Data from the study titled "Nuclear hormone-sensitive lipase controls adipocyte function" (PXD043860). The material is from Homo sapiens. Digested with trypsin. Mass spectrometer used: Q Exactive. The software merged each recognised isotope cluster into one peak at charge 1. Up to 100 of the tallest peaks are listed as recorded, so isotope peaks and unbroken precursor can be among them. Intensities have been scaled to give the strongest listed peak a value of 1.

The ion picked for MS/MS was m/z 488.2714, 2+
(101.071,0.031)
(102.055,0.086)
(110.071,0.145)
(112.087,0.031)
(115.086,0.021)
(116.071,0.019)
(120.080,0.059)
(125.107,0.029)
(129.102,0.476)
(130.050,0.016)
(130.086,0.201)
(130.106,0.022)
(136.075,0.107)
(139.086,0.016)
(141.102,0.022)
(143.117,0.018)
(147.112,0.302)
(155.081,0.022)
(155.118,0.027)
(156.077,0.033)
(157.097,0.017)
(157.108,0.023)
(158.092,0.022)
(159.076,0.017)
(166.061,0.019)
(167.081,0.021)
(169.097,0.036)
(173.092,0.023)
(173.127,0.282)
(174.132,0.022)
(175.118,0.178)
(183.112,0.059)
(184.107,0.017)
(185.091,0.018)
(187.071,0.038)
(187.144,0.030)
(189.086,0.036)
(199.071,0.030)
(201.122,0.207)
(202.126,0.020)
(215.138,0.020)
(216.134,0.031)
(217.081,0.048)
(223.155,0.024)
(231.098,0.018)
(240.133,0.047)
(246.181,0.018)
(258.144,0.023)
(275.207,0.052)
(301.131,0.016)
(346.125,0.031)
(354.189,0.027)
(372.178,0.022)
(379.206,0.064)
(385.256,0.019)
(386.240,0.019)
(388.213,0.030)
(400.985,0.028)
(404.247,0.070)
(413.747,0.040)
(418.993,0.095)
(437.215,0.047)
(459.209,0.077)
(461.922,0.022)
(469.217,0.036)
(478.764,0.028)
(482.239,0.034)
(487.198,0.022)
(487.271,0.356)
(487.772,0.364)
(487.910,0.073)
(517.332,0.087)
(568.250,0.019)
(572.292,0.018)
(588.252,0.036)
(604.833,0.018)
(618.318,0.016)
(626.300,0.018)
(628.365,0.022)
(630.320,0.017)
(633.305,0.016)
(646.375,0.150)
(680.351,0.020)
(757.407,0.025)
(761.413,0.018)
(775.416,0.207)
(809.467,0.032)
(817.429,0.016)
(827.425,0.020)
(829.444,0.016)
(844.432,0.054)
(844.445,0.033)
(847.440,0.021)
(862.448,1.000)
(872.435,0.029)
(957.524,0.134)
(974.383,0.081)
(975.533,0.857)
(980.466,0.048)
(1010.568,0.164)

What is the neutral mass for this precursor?
The expression (m/z − 1.00728) × 2 evaluates to 974.528 Da.

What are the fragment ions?
- immonium E, 102.06
- y1-H2O+, 129.10
- y1-NH3+, 130.09
- y1-H2O+ iso1, 130.11
- y1+, 147.11
- a2+, 173.13
- a2+ iso1, 174.13
- b2-H2O+, 183.11
- int(SE-CO), 189.09
- int(SE-H2O), 199.07
- b2+, 201.12
- b2+ iso1, 202.13
- int(SE), 217.08
- int(EK-H2O), 240.13
- int(EK), 258.14
- y2+, 275.21
- int(SEE), 346.13
- int(EEI), 372.18
- y6-H2O++, 379.21
- y3-H2O+, 386.24
- y6++, 388.21
- y3+, 404.25
- b4+, 459.21
- y4+, 517.33
- b5+, 572.29
- y5-H2O+, 628.37
- y5+, 646.38
- y6-H2O+, 757.41
- y6+, 775.42
- y7-H2O+, 844.45
- y7+, 862.45
- precursor+, 975.53

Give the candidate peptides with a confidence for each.
LSEEIEKK
Reliability: confident
Close rivals: n/a

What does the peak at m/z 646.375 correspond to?
At m/z 646.375: y5+, corresponding to the last 5 residues (EIEKK), charge 1+.

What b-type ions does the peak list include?
b2, b4 and b5.

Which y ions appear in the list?
y1, y2, y3, y4, y5, y6 and y7.

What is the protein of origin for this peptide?
TRIO and F-actin-binding protein (TRIOBP, Q9H2D6), residues 2022 to 2029.